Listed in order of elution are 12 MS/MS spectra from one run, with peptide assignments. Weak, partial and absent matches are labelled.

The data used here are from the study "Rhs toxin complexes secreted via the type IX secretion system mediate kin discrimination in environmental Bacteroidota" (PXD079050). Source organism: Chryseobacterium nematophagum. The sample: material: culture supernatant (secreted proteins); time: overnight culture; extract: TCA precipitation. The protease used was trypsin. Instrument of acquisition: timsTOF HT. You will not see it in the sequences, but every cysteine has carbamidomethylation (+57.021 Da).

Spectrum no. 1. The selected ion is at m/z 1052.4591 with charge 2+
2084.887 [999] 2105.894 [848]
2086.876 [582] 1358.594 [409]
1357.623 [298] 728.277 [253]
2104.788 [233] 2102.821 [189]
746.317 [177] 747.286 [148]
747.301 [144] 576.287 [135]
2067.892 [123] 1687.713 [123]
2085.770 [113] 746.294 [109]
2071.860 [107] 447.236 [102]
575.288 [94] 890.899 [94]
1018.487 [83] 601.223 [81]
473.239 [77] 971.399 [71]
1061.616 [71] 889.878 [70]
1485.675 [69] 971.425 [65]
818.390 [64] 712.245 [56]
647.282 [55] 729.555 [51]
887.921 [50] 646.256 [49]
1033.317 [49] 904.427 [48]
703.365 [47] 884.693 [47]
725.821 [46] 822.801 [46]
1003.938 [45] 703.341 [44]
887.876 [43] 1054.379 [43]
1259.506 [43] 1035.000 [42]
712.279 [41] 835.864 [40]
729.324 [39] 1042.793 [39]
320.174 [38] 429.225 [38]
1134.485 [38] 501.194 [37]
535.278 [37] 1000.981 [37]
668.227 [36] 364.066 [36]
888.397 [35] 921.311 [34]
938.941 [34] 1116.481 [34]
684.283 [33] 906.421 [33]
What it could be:
1. NNTSN(+0.98)SQPQNNSNQQQSGR	low
2. NNTSNSQPQNN(+0.98)SNQQQSGR	very low
3. NN(+0.98)TSNSQPQNNSNQQQSGR	very low
4. NNTSNSQPQN(+0.98)NSNQQQSGR	very low
What each peak is (best match):
- 447.236: y4
- 575.288: y5
- 703.341: y6
- 904.427: y8
- 1357.623: y12
- 1485.675: y13
- 1687.713: y15
- 887.876: y16(2+)
- 747.286: b7
- 429.225: y4-18
- 835.864: y15-17(2+)
- 601.223: b6-18

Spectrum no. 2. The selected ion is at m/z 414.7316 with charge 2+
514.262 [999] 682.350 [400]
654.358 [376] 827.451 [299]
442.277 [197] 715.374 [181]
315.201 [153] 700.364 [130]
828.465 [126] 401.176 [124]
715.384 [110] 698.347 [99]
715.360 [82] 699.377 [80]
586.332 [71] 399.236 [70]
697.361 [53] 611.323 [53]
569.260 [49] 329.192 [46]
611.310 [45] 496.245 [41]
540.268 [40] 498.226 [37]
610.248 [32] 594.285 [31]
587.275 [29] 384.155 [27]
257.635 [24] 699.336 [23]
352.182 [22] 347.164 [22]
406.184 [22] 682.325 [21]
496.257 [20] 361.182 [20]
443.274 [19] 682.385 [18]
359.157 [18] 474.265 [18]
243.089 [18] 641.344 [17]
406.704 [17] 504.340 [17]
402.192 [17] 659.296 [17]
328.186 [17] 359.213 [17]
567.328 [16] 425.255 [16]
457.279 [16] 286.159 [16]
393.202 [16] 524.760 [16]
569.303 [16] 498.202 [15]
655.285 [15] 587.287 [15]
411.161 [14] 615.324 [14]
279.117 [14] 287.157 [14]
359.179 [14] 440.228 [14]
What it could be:
1. IERDPAK	high
Bonds covered: 6 of 6
Order not shown by the fragments: none
What each peak is:
- 315.201: y3
- 586.332: y5
- 715.374: y6
- 399.236: b3
- 514.262: b4
- 257.635: b4(2+)
- 611.310: b5
- 682.350: b6
- 569.303: y5-17
- 697.361: y6-18
- 698.347: y6-17
- 496.257: b4-18
- 594.285: b5-17
- 654.358: a6
- 401.176: int. ERD
- 440.228: int. RDPA

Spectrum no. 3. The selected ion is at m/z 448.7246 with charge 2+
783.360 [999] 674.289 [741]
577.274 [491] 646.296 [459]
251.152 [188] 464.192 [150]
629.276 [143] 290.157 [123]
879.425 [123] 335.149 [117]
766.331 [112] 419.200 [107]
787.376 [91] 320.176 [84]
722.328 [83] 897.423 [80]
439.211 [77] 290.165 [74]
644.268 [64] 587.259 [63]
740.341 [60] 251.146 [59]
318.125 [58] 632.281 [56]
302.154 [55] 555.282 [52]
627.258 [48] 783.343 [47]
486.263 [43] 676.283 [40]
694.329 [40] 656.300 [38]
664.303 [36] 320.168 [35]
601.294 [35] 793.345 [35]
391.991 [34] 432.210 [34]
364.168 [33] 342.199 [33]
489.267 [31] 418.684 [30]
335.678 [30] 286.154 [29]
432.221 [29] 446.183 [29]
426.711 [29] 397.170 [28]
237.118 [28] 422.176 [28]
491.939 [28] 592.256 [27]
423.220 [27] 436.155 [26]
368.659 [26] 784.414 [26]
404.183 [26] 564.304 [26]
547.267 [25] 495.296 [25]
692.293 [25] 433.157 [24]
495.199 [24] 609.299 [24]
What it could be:
1. LHS(-18.01)IECR	fairly high
Bonds covered: 6 of 6
Organism: Chryseobacterium nematophagum
Order not shown by the fragments: none
What each peak is:
- 335.149: y2
- 464.192: y3
- 577.274: y4
- 646.296: y5
- 783.360: y6
- 251.152: b2
- 320.168: b3
- 722.328: b6
- 318.125: y2-17
- 446.183: y3-18
- 629.276: y5-17
- 766.331: y6-17
- 694.329: a6

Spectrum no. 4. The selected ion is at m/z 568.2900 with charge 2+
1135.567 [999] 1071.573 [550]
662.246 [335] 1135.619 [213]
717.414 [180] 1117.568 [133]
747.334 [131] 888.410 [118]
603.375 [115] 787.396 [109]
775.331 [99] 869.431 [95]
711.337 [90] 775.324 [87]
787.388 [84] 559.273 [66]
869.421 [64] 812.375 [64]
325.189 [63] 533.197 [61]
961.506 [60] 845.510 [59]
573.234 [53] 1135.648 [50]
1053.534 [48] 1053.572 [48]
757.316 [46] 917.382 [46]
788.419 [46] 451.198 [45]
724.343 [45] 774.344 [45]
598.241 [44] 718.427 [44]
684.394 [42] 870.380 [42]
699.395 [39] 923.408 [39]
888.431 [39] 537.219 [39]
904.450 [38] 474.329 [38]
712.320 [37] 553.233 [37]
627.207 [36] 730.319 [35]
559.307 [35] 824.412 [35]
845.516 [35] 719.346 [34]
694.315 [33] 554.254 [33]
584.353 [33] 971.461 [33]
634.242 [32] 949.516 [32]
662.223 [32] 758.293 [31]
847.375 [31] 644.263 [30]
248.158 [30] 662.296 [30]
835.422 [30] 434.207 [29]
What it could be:
1. (+27.99)-M(+15.99)DKNEILTK	fairly high
Bonds covered: 6 of 8
Order not shown by the fragments: M1-D2, T8-K9
What each peak is:
- 248.158: y2
- 474.329: y4
- 603.375: y5
- 717.414: y6
- 845.510: y7
- 533.197: b4
- 662.246: b5
- 775.331: b6
- 888.410: b7
- 757.316: b6-18
- 824.412: b7-64
- 971.461: b8-18
- 747.334: a6
- 1135.567: precursor

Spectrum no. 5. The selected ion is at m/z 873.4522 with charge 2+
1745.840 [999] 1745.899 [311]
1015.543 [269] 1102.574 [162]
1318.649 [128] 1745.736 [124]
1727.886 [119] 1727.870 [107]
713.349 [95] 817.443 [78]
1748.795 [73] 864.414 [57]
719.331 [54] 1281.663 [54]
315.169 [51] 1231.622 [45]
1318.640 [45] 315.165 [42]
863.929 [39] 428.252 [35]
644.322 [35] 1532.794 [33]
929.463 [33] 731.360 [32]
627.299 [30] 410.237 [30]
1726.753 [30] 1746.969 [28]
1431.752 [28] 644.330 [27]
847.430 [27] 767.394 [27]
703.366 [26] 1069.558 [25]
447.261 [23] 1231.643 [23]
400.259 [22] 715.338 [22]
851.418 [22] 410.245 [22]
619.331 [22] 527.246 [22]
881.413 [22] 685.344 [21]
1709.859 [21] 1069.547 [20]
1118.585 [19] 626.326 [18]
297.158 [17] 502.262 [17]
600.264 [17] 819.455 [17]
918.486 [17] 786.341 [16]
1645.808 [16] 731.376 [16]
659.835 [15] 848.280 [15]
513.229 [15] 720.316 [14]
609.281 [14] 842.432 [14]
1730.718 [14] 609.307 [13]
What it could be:
1. VNTISQ(+0.98)SPTPTTAGSGVK	high
Bonds covered: 10 of 17
Organism: Chryseobacterium nematophagum
Order not shown by the fragments: V1-N2, P10-T11, T12-A13, G14-K18
What each peak is:
- 447.261: y5
- 619.331: y7
- 817.443: y9
- 918.486: y10
- 1015.543: y11
- 1102.574: y12
- 1231.622: y13
- 1318.649: y14
- 659.835: y14(2+)
- 1431.752: y15
- 1532.794: y16
- 315.165: b3
- 428.252: b4
- 644.322: b6
- 731.360: b7
- 929.463: b9
- 703.366: y8-17
- 297.158: b3-18
- 410.237: b4-18
- 626.326: b6-18
- 627.299: b6-17
- 713.349: b7-18
- 400.259: a4
- 1745.899: precursor

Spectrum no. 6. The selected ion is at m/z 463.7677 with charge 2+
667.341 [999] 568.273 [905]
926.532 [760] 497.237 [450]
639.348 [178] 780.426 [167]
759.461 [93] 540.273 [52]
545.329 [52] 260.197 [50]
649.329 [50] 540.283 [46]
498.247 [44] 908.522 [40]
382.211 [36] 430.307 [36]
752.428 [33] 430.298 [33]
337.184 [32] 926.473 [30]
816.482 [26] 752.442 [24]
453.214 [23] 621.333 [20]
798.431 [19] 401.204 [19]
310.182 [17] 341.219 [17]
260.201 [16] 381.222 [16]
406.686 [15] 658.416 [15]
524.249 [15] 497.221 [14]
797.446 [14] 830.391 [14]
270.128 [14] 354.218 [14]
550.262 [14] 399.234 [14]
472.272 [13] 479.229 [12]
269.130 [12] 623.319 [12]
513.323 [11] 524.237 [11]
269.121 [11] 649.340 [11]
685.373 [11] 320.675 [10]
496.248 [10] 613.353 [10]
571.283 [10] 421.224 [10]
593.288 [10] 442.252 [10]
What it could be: no confident match

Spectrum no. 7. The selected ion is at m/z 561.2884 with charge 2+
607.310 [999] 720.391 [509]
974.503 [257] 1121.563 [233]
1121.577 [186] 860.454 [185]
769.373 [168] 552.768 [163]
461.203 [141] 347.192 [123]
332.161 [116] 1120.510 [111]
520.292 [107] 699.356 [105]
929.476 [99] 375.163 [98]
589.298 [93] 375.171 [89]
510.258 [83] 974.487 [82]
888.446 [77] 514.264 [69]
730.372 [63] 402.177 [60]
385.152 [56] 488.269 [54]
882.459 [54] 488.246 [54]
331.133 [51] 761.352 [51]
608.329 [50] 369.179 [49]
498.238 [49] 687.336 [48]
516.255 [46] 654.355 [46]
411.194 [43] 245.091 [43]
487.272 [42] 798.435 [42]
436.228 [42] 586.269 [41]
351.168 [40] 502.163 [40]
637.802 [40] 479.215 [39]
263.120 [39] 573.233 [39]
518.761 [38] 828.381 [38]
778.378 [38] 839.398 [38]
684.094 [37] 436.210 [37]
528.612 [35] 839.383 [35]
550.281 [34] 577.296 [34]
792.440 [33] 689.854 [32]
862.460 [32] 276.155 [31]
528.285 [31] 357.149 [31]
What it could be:
1. FNS(-18.01)ALPYAEK	fairly high
Bonds covered: 7 of 9
Order not shown by the fragments: S3-A4, E9-K10
What each peak is:
- 276.155: y2
- 347.192: y3
- 510.258: y4
- 607.310: y5
- 720.391: y6
- 860.454: y8
- 974.487: y9
- 402.177: b4
- 589.298: y5-18
- 245.091: b2-17
- 385.152: b4-17
- 498.238: b5-17
- 552.768: precursor-17(2+)
- 1121.563: precursor
- 332.161: int. PYA
- 461.203: int. PYAE

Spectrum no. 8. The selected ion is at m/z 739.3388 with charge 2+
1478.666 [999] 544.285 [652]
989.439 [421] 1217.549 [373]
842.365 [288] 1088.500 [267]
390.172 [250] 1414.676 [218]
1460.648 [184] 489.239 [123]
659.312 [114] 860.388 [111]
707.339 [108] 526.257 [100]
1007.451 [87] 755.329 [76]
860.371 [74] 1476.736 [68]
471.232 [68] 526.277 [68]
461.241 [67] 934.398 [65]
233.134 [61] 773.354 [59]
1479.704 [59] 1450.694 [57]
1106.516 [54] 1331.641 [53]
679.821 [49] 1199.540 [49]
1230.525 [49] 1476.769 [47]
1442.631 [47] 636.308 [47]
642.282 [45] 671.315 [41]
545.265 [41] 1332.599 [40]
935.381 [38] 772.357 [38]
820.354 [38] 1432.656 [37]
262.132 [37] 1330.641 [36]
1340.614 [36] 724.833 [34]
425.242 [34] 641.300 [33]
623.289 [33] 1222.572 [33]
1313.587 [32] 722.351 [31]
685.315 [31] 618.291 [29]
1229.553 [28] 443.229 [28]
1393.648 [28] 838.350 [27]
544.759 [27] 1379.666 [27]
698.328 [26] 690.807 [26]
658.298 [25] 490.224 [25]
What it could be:
1. M(+15.99)IEVFS(-18.01)NDPANSR	fairly high
Bonds covered: 8 of 12
Order not shown by the fragments: P9-R13
What each peak is:
- 544.285: y5
- 659.312: y6
- 773.354: y7
- 842.365: y8
- 989.439: y9
- 1088.500: y10
- 544.759: y10(2+)
- 1217.549: y11
- 1330.641: y12
- 390.172: b3
- 489.239: b4
- 636.308: b5
- 934.398: b8
- 526.277: y5-18
- 641.300: y6-18
- 642.282: y6-17
- 1199.540: y11-18
- 425.242: b4-64
- 471.232: b4-18
- 618.291: b5-18
- 233.134: a2
- 461.241: a4
- 707.339: precursor-64(2+)
- 1331.641: y12 13C

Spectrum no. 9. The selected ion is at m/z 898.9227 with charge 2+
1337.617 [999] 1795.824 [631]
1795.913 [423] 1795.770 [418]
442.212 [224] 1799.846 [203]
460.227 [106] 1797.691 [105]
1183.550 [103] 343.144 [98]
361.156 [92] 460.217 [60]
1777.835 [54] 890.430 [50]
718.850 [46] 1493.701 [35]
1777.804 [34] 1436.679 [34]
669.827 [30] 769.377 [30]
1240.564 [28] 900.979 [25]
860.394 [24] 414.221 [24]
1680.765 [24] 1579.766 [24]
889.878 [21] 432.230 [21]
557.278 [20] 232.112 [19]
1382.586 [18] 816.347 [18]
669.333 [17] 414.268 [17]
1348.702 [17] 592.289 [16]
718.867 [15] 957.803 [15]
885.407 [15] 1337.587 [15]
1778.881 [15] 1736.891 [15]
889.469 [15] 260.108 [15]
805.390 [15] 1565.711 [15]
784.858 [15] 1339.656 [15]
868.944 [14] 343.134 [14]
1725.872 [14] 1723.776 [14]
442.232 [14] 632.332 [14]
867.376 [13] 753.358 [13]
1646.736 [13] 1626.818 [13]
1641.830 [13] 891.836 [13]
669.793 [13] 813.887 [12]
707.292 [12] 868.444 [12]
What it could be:
1. CVTVPGPPENN(+0.98)GCPIGK	medium
2. CVTVPGPPEN(+0.98)NGCPIGK	very low
Organism: Chryseobacterium nematophagum
What each peak is (best match):
- 414.268: y4
- 860.394: y8
- 1183.550: y11
- 1240.564: y12
- 1337.617: y13
- 1436.679: y14
- 718.850: y14(2+)
- 769.377: y15(2+)
- 260.108: b2
- 361.156: b3
- 460.227: b4
- 557.278: b5
- 343.144: b3-18
- 442.212: b4-18
- 232.112: a2
- 432.230: a4

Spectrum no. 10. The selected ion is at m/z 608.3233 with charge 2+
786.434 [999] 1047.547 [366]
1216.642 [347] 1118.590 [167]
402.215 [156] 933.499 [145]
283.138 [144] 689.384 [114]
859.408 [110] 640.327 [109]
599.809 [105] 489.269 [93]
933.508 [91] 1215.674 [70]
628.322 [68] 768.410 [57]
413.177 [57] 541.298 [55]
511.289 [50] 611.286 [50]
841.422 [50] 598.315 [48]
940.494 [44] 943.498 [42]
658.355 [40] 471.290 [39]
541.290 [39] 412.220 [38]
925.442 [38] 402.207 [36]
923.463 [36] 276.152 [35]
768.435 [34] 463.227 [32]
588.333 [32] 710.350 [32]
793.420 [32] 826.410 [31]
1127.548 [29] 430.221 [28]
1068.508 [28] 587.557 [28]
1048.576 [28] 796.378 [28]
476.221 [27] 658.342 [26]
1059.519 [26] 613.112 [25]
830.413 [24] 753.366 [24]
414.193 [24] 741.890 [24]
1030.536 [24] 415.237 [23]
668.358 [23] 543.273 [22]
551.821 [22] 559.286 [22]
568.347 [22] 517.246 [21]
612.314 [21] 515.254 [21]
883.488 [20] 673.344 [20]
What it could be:
1. PANFPTVNVEK	high
Bonds covered: 9 of 10
Organism: Chryseobacterium nematophagum
Order not shown by the fragments: E10-K11
What each peak is:
- 276.152: y2
- 489.269: y4
- 588.333: y5
- 689.384: y6
- 786.434: y7
- 933.508: y8
- 1047.547: y9
- 1118.590: y10
- 283.138: b3
- 841.422: b8
- 940.494: b9
- 768.435: y7-18
- 1030.536: y9-17
- 413.177: b4-17
- 611.286: b6-17
- 710.350: b7-17
- 923.463: b9-17
- 599.809: precursor-17(2+)
- 412.220: int. PTVN
- 511.289: int. PTVNV
- 640.327: int. PTVNVE

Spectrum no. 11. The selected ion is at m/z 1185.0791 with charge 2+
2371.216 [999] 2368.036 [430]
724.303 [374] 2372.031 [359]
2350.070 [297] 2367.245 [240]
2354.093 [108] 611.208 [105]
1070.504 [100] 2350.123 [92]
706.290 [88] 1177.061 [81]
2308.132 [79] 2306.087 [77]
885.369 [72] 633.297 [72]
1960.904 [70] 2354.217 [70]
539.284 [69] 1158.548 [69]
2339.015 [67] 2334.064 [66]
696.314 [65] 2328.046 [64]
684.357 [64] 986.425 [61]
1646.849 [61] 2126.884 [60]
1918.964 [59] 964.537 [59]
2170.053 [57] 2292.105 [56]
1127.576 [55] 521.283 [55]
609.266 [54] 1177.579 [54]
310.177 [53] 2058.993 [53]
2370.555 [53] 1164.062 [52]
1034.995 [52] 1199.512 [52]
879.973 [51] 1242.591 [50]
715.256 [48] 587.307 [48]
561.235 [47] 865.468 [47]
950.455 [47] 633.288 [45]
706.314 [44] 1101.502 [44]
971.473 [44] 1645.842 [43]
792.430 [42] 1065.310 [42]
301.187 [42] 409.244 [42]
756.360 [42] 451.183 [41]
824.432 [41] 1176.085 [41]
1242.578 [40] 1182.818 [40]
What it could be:
1. AQ(+0.98)YSCLPNENGGIVDDLIVYK	medium
What each peak is:
- 310.177: y2
- 409.244: y3
- 865.468: y7
- 964.537: y8
- 1645.842: y15
- 879.973: y16(2+)
- 1918.964: y17
- 451.183: b4
- 611.208: b5
- 724.303: b6
- 1960.904: b18
- 706.290: b6-18
- 1646.849: y15 13C

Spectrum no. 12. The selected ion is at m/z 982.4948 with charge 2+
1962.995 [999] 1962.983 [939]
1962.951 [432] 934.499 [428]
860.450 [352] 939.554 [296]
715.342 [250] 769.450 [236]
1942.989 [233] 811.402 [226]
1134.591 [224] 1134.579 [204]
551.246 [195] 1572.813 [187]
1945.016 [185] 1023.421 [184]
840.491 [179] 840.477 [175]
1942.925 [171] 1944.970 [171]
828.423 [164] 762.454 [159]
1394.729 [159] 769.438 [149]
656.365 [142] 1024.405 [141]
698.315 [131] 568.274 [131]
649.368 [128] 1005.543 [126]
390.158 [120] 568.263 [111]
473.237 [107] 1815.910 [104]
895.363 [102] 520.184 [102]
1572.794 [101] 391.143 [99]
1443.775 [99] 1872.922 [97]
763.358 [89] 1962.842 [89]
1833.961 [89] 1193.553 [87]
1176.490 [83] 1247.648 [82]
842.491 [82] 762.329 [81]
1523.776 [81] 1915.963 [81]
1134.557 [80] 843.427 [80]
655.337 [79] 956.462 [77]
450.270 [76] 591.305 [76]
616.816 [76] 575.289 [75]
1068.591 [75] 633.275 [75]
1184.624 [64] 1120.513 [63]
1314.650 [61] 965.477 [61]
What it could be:
1. Q(+0.98)NPVEFIEAGDIGAAVGFK selected as M+1	medium
2. QN(+0.98)PVEFIEAGDIGAAVGFK selected as M+1	very low
Organism: Chryseobacterium nematophagum
What each peak is (best match):
- 450.270: y4
- 649.368: y7
- 762.454: y8
- 934.499: y10
- 1005.543: y11
- 1134.579: y12
- 1394.729: y14
- 1523.776: y15
- 860.450: y17(2+)
- 1815.910: y18-18
- 551.246: b5-18
- 698.315: b6-18
- 811.402: b7-18
- 1962.983: precursor
- 473.237: int. PVEF